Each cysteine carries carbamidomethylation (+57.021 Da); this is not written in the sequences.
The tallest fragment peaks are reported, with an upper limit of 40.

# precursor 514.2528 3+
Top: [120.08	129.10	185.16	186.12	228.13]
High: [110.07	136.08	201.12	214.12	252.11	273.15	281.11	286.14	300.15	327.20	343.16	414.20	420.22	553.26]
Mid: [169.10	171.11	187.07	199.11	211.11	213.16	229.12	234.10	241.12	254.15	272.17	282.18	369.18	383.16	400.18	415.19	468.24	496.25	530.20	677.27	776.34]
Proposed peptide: LVGGHYDFVSGKFD
Assignment confidence: 0.45
Identified fragments:
281.11 y2+
553.26 y5+
213.16 b2+
327.20 b4+
185.16 a2+
214.12 int VGG
252.11 int GGH
420.22 int SGKF
110.07 imm(H)
120.08 imm(F)
136.08 imm(Y)

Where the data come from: The sample was prepared from Brachypodium distachyon. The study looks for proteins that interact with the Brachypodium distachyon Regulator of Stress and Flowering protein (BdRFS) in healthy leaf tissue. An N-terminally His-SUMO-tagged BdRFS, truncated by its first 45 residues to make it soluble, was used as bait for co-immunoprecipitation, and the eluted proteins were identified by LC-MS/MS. Recorded for this sample: material: leaf; health: healthy; extract: co-immunoprecipitation eluate, in-gel trypsin digest. Proteolysis was carried out with trypsin. Spectra were acquired by HCD fragmentation; the instrument was Q Exactive HF.